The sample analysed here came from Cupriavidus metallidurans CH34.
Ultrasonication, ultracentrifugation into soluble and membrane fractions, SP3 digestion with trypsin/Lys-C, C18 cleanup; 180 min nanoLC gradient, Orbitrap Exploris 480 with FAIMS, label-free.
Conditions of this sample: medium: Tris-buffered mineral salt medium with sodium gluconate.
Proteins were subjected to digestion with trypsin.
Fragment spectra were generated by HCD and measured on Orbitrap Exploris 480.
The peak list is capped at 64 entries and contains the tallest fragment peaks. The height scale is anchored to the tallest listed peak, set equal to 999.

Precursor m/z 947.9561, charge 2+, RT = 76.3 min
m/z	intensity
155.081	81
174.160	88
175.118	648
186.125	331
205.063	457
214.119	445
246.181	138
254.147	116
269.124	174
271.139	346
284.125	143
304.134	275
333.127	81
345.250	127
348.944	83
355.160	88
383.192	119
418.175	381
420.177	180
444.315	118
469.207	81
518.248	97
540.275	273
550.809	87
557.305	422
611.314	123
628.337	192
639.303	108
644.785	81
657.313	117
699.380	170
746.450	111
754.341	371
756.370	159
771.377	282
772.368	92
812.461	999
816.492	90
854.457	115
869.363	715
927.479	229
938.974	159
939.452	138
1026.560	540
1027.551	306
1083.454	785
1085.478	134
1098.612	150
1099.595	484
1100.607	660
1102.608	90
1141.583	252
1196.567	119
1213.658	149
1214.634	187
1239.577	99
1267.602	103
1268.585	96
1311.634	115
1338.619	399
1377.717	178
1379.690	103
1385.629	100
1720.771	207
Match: [Gln->pyro-Glu]-QIEREDDVDLAAPGVER
Certainty: secure
Mods: cyclisation to pyroglutamate on the N-terminus | Chemical formula: C79H127N23O31 | Calculated monoisotopic mass: 1893.9068 Da | Precursor error: -4.8 ppm | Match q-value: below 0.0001 | Organism: Cupriavidus metallidurans | Observed mass: 1893.898 Da
Fragment matches: 155.08 (internal PG); 175.12 (y1); 254.15 (internal PGV); 383.19 (internal PGVE); 540.28 (y5-NH3); 557.31 (y5); 611.31 (y6-NH3); 628.34 (y6); 639.30 (b5); 699.38 (y7); 754.34 (b6); 771.38 (y14++); 812.46 (y8); 869.36 (b7); 927.48 (y9); 939.45 (p-NH3++); 1026.56 (y10); 1083.45 (b9); 1141.58 (y11); 1196.57 (b10); 1239.58 (y12-NH3); 1267.60 (b11); 1338.62 (b12); 1385.63 (y13); 1720.77 (b16)
Probable co-eluting peptide: NVGM[Oxidation]VYNPGEANSVVVVK (2+), giving 214.12 (b2); 246.18 (y2); 271.14 (b3); 345.25 (y3); 418.18 (b4); 444.32 (y4); 1098.61 (y11)